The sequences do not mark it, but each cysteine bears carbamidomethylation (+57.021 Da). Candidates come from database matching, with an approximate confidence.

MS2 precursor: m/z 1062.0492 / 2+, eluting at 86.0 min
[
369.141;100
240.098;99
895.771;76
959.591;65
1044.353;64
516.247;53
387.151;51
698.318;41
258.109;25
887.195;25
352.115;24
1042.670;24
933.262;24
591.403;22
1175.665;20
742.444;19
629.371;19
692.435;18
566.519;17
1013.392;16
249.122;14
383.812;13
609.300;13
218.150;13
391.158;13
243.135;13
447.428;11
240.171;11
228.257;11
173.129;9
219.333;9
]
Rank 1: EQEFIEATSEPGITFLLAK
ID confidence: fairly confident, 90%
Monoisotopic mass: 2122.0834 Da
Explained intensity: 45%
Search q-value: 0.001
Precursor neutral mass: 2122.084 Da
Residues the ladder does not order: E1-Q2, F4-T8, S9-E10, P11-I13, T14-L17, A18-K19
Identified fragments:
218.150  y2
240.098  b2-18
243.135  internal-IE
249.122  internal-TF
258.109  b2
369.141  b3-18
387.151  b3
692.435  y6
959.591  y9
1175.665  y11

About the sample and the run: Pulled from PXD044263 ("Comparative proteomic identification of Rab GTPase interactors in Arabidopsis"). Sample: Arabidopsis thaliana. The sample: strain: Col-0; material: roots; treatment: naphthyl acetic acid; dose: 5 µM; time: 3 days after treatment (17 days growth); medium: 0.3x Murashige and Skoog, 1% sucrose, liquid; extract: anti-GFP co-immunoprecipitation of crosslinked microsomes. Digestion of the proteins employed trypsin. For these measurements the instrument was Q Exactive.